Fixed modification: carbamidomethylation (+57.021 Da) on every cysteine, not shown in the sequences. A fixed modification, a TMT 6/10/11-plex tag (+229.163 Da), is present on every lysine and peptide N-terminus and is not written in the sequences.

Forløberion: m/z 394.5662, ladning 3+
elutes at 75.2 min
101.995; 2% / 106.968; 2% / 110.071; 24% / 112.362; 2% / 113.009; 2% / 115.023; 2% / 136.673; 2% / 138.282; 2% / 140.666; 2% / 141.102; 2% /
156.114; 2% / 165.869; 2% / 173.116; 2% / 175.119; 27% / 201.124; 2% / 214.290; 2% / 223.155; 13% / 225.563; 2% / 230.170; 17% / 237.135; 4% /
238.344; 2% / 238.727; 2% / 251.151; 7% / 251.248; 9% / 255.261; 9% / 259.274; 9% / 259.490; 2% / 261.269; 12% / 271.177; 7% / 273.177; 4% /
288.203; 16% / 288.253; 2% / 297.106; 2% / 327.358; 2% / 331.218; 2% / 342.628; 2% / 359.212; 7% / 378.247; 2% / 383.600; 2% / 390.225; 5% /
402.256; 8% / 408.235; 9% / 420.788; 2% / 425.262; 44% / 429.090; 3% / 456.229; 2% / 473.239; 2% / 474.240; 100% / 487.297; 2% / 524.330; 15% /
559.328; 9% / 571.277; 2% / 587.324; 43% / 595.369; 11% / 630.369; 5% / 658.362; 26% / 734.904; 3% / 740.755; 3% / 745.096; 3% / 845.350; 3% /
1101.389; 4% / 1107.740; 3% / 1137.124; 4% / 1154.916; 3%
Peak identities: 175.119 -> y1 +R, 288.203 -> y2 +I, 425.262 -> y3 +H, 524.330 -> y4 +V, 595.369 -> y5 +A, 359.212 -> b1 +E, 474.240 -> b2 +D, 587.324 -> b3 +L, 658.362 -> b4 +A, 271.177 -> y2-NH3, 408.235 -> y3-NH3, 456.229 -> b2-H2O, 331.218 -> a1, 559.328 -> a3, 630.369 -> a4, 223.155 -> int(HI-CO), 237.135 -> int(VH), 251.151 -> int(HI), 110.071 -> immonium H, 230.170 -> intact tag
What it could be:
1. EDLAVHIR | 99%
Monoisotopic mass: 1180.6767 Da; Error: +0.1 ppm; Share of listed intensity explained: 74%; From protein: HECT-type E3 ubiquitin transferase (MGAL_10B066880, A0A8B6G1D3); Species: Mytilus galloprovincialis; Stretches of unproven order: none

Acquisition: Sample from Mytilus galloprovincialis. The protease used was trypsin. MS used: LTQ Orbitrap Elite.